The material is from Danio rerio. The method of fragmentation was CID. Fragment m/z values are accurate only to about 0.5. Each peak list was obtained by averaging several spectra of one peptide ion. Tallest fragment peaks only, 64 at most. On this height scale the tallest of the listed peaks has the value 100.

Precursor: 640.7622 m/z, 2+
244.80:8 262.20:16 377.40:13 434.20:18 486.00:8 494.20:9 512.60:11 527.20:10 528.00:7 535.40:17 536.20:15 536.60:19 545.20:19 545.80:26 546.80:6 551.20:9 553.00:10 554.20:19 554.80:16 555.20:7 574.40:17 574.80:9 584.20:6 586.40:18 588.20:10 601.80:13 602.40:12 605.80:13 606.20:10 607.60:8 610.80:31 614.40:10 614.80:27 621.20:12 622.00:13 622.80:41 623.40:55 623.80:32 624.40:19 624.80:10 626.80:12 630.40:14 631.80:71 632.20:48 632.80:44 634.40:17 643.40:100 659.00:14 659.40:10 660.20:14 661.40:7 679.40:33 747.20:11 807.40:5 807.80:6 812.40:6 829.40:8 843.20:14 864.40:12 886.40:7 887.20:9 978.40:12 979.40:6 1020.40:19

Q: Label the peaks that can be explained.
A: 262.20 = y2; 377.40 = y3; 434.20 = y4; 535.40 = y5; 574.40 = a5; 584.20 = b5-H2O; 602.40 = b5; 631.80 = precursor-H2O++; 659.40 = b6; 679.40 = y7; 807.40 = y8; 829.40 = b8-H2O; 864.40 = y9; 886.40 = b9-H2O; 978.40 = y10; 979.40 = y10 isotope

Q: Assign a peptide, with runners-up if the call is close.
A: [Acetyl]-MENGQGSTGDSR
Probability correct: 99%
Alternative assignments: none found

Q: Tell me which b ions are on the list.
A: b5 and b6.